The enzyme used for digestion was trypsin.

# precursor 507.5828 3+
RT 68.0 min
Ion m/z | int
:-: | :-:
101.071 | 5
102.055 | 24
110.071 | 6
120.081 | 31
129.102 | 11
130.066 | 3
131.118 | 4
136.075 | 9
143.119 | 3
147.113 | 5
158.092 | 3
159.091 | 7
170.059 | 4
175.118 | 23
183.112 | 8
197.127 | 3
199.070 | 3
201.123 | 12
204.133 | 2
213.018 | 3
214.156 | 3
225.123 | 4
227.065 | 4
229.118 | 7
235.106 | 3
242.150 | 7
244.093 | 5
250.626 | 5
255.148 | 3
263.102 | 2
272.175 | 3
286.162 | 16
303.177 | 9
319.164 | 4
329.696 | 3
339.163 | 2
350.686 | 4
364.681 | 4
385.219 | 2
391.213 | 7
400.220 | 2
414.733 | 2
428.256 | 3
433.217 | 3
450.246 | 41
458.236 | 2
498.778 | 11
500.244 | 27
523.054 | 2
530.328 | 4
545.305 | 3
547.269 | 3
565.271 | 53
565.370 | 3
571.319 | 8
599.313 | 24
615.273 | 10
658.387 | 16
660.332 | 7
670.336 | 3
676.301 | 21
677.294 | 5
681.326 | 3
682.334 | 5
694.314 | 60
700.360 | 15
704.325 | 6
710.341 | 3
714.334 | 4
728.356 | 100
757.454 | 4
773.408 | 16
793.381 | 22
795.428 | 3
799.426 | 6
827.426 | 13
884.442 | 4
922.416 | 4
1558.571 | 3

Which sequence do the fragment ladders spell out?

Precursor (3+) at m/z 507.5828: neutral mass 1519.727 Da.

Reading from the C-terminal end, the y series starts at water plus a proton (19.018):
y1 175.118: +156.100 = R
y2 303.177: +128.059 = Q
y3 450.246: +147.069 = F
y4 565.271: +115.025 = D
y5 694.314: +129.043 = E
y6 793.381: +99.067 = V
y7 922.416: +129.035 = E
Difference between MH+ and the last y ion: 598.32 = a stretch that the mass alone does not identify

b ions: N-terminus first, starting mass one proton (1.007):
b2 229.118: +228.111 = a gap that could be D + L/I, or E + V, or M + P
b3 385.219: +156.101 = R
b4 500.244: +115.025 = D
b5 599.313: +99.069 = V
b6 728.356: +129.043 = E
b7 827.426: +99.070 = V

Combined: [228.111]RDVEVEDFQR. These steps give only the mass of each gap.

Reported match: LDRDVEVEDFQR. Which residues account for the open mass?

LD accounts for the 228.111 gap (calc. 228.111).
Calculated mass 1519.727 Da; observed 1519.727 Da.

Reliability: 99%
Explained peaks:
175.118	y1
303.177	y2
450.246	y3
565.271	y4
694.314	y5
793.381	y6
922.416	y7
704.325	y11++
229.118	b2
385.219	b3
500.244	b4
250.626	b4++
599.313	b5
728.356	b6
364.681	b6++
827.426	b7
158.092	y1-NH3
433.217	y3-NH3
676.301	y5-H2O
677.294	y5-NH3
710.341	b6-H2O
201.123	a2
571.319	a5
700.360	a6
799.426	a7
235.106	DF-CO internal
263.102	DF internal
101.071	imm(Q)
102.055	imm(E)
120.081	imm(F)